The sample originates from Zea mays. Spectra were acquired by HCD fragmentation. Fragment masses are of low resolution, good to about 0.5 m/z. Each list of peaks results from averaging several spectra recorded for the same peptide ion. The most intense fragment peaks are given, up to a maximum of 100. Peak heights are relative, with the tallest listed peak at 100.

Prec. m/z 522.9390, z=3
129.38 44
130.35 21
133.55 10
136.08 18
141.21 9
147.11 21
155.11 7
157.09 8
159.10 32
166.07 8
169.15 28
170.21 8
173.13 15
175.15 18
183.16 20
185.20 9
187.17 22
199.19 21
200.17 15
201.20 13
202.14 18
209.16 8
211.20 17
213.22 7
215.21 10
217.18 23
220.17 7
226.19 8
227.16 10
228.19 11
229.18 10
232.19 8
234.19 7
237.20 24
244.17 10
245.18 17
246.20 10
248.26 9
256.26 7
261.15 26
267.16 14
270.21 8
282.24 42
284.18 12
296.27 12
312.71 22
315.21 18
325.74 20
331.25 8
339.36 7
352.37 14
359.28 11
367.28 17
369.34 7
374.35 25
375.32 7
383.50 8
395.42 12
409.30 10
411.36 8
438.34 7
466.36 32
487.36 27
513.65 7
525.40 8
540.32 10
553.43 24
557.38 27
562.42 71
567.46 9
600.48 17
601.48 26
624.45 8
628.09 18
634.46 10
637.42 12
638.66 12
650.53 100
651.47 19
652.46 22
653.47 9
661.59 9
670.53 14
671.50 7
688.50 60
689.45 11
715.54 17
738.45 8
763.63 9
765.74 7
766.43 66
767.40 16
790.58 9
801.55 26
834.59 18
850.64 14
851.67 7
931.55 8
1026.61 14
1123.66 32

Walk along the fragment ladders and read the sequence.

Taking the precursor at m/z 522.9390 with its charge of 3+, we get a neutral mass of 1565.795 Da.

y series read C-terminus first; origin at water plus a proton (19.018):
y1 147.11: +128.09 = K/Q
y2 261.15: +114.04 = N
y3 374.35: +113.20 = L/I
y4 487.36: +113.01 = L/I
y5 601.48: +114.12 = N
y6 688.50: +87.02 = S
y7 801.55: +113.05 = L/I
Difference between MH+ and the last y ion: 765.25 = an unresolved gap

Reading from the N-terminal end, the b series starts at a proton (1.007):
b2 237.20: +236.19 = a mass that would fit H + V
b4 409.30: +172.10 = a mass that would fit A + T, or D + G
b5 466.36: +57.06 = G
b6 652.46: +186.10 = W
b7 766.43: +113.97 = N

Result: {236.19}{172.10}GWNLSNLLN(K/Q), incomplete where a mass is shown. L stands for leucine or isoleucine, which have the same mass.

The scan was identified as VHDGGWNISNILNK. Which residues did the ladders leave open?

The gap of 236.19 is VH, calculated 236.127.
The gap of 172.10 is DG, calculated 172.048.
Total: 1565.795 Da calculated, 1565.795 Da from the precursor.

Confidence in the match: near certain, 99%
What each peak is:
y1	147.11
immonium W	159.10
a2	209.16
b2	237.20
y2	261.15
y3	374.35
y3 13C	375.32
b4	409.30
a5	438.34
b5	466.36
y4	487.36
y5	601.48
a6	624.45
b6	652.46
b6 13C	653.47
y6	688.50
y6 13C	689.45
b7	766.43
b7 13C	767.40
y7	801.55